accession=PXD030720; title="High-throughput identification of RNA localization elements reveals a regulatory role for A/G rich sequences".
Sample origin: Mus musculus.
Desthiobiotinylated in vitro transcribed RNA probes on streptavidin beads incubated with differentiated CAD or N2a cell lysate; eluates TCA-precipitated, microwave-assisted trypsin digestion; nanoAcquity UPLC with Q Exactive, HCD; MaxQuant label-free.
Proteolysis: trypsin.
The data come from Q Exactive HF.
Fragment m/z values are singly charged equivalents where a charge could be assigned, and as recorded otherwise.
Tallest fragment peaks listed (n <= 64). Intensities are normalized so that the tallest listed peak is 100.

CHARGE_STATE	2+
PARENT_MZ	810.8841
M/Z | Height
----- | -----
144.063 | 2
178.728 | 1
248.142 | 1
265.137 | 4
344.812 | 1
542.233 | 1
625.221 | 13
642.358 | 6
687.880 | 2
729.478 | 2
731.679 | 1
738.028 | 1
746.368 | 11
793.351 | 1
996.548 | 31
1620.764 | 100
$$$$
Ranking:
1. GEEGHDPKEPEQLR (prob. 0.60)
Precursor neutral mass: 1619.754 Da
Peak identities:
ion	m/z
y5	642.358
y8	996.548
b6	625.221
precursor	1620.764